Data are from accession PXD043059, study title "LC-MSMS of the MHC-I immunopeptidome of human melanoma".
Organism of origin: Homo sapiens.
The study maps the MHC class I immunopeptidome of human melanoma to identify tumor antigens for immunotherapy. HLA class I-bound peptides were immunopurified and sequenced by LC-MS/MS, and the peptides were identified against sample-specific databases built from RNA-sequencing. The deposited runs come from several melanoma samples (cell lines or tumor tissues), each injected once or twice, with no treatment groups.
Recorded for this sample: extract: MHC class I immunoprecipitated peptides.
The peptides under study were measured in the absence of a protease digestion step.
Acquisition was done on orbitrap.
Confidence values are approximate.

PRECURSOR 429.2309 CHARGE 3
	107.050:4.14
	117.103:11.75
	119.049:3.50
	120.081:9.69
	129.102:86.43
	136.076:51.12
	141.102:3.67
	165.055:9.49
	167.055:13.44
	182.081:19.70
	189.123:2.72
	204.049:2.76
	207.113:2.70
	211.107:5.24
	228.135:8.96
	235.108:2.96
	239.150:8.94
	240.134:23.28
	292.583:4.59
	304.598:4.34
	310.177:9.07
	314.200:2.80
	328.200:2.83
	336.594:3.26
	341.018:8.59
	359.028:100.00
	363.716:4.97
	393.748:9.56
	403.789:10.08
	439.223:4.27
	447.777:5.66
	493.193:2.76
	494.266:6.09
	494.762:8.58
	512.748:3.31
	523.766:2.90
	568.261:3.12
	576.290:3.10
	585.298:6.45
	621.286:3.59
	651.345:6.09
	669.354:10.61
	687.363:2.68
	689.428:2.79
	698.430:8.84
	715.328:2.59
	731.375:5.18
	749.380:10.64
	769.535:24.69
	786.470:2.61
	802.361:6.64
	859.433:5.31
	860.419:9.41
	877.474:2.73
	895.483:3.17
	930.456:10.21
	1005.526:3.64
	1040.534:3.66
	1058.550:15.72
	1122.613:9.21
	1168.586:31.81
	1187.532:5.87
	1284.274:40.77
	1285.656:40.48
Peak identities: y(1) +Y at 182.08, y(2) +K at 310.18, y(3) +E at 439.22, y(4) +E at 568.26, y(5) +F at 715.33, y(6) +S at 802.36, y(7) +K at 930.46, y(8) +K at 1058.55, b(2) +VQ at 228.14, y(8)-H2O at 1040.53, y(9)-NH3++ at 585.30, b(2)-NH3 at 211.11, int. SFEE at 493.19, imm F at 120.08, imm Y at 136.08
Proposed peptides:
1) VQKKSFEEKY, high, 99%
Chemical formula: C59H92N14O18 | Theoretical neutral mass: 1284.6714 Da | Error: -0.4 ppm | Matched intensity: 21% | Backbone bonds with an ion: 8 of 9 | Neutral mass: 1284.671 Da